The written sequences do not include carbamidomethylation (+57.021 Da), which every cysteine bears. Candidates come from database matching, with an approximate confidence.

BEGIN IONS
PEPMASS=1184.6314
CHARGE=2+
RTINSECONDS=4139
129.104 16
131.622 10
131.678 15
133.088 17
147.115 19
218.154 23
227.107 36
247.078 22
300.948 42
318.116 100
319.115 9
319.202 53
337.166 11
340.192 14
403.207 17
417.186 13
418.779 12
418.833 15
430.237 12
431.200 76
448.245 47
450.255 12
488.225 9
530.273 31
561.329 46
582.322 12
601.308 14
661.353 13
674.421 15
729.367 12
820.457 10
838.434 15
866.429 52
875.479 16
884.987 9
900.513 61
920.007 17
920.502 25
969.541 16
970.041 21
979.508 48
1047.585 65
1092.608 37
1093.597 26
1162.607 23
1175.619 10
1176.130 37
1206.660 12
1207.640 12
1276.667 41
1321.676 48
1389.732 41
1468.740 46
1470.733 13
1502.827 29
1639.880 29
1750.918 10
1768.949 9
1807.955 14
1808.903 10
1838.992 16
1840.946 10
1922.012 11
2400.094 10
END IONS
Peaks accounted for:
ion	m/z
b3	318.116
b4	431.200
y9	1047.585
y8	900.513
y3	319.202
b8	866.429
b9	979.508
b12	1321.676
y4	448.245
y5	561.329
b13	1468.740
y12	1389.732
y11	1276.667
p-NH3 2+	1176.130
b10	1092.608
internal PE	227.107
b5	530.273
y14	1639.880
y13	1502.827
y16 2+ isotope	920.502
y10	1162.607
y2	218.154
b2	247.078
y17 2+ isotope	970.041
y1	147.115
a4	403.207
y16 2+	920.007
y16	1838.992
y17 2+	969.541
y1-H2O	129.104
y15-H2O 2+	875.479
a8	838.434
y6	674.421
internal PEI	340.192
b16	1807.955
b6	601.308
b11	1206.660
y4-H2O	430.237
b7	729.367
internal PEIIE	582.322
internal AQH	337.166
y14 2+	820.457
y15-NH3	1750.918
p-H2O 2+	1175.619
Proposed peptide: DMAIVAQHLLNDFPEIIETAK (prob. 0.99)
Modified residues: none | Formula: C106H170N26O33S | Theoretical neutral mass: 2367.2144 Da | Error: +14.3 ppm | Matched intensity: 83% | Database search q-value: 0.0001 | Organism: Carnobacterium divergens | Observed mass: 2367.248 Da | Order not fixed by the main ion series: D1-M2, P14-E15

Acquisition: Sample details: material: bacterial cells; medium: meat simulation medium; time: exponential growth phase. enzyme=trypsin. These are HCD spectra acquired on Q Exactive HF-X.